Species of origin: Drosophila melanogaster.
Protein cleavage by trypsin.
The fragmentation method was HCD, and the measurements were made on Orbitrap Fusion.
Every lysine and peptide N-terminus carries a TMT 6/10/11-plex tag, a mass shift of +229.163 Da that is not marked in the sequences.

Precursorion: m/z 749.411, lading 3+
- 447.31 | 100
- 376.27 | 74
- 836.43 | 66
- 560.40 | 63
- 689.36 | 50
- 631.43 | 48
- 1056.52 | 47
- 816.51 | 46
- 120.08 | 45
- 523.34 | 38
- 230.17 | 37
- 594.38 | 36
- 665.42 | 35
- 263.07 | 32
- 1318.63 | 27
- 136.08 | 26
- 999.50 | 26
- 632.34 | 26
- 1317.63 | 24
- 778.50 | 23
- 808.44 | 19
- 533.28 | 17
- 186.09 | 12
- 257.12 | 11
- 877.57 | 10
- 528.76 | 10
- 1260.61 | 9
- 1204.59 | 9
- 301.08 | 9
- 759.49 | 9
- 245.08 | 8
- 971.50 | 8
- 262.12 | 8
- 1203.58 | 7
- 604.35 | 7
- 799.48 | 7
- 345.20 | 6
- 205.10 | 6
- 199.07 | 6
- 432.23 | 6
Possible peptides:
1. DSTVGFYGFGGIGQAIAK, 0.99
PTMs: only the fixed ones
Formula: C98[13C]8H162N22[15N]2O29
Cleavages seen: 17 of 17
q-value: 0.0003
Neutral mass: 2245.211 Da
What each peak is: 376.27 -> y1 | 447.31 -> y2 | 560.40 -> y3 | 631.43 -> y4 | 759.49 -> y5 | 816.51 -> y6 | 345.20 -> b1 | 432.23 -> b2 | 533.28 -> b3 | 632.34 -> b4 | 689.36 -> b5 | 836.43 -> b6 | 999.50 -> b7 | 1056.52 -> b8 | 1203.58 -> b9 | 1260.61 -> b10 | 1317.63 -> b11 | 799.48 -> y6-NH3 | 604.35 -> a4 | 808.44 -> a6 | 971.50 -> a7 | 186.09 -> int. GQ | 205.10 -> int. GF | 257.12 -> int. GQA | 262.12 -> int. GFG | 120.08 -> immonium F | 136.08 -> immonium Y | 230.17 -> intact tag | 1204.59 -> b9 13C | 1318.63 -> b11 13C